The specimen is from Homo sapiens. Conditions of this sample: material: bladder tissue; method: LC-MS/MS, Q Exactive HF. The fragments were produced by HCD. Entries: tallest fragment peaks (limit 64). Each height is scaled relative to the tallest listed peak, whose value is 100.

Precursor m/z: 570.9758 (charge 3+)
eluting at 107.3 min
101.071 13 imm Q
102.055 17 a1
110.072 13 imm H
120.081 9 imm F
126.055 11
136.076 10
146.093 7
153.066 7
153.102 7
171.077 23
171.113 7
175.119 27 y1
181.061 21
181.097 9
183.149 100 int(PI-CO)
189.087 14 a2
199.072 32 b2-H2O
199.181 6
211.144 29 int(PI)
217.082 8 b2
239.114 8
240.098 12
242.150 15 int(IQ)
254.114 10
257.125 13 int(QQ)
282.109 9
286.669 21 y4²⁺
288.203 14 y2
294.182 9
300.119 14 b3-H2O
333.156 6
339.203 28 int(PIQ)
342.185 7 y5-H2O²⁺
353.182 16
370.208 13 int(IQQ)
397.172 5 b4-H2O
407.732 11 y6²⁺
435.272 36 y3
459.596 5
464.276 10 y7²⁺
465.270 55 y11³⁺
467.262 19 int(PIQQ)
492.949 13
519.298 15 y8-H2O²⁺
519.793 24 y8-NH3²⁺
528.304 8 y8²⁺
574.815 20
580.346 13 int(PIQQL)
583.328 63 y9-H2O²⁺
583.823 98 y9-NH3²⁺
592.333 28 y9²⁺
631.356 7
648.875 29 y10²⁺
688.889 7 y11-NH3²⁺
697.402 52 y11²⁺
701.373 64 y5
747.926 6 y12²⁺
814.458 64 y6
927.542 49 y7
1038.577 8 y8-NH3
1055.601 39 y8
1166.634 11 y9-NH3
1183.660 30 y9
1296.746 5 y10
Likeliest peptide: ESTPIQQLLEHFLR
Probability: 99%
PTMs: none
Monoisotopic mass: 1709.9101 Da
Error: -2.6 ppm
Explained intensity: 84%
Organism: Homo sapiens
Precursor neutral mass: 1709.906 Da
Stretches of unproven order: E1-S2